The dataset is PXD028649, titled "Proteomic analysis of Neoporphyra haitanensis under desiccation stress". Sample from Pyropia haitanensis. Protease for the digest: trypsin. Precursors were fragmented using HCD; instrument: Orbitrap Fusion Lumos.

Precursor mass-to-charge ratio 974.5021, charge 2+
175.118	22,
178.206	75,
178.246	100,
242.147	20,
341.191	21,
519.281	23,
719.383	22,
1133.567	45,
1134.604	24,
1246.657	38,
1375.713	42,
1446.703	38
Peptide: ALGM[Oxidation]LAELGDEISIKEDK
Estimated probability: 90%
Theoretical neutral mass: 1946.9871 Da | Matched intensity: 49% | Backbone bonds with an ion: 7 of 17 | Protein: Uncharacterized protein (I4F81_009977, A0ACC3CBZ5) | Position in protein: 120-137 | Observed mass: 1946.990 Da
Peaks accounted for: 242.147 -> b3+ | 519.281 -> y4+ | 719.383 -> y6+ | 1133.567 -> y10+ | 1246.657 -> y11+ | 1375.713 -> y12+ | 1446.703 -> y13+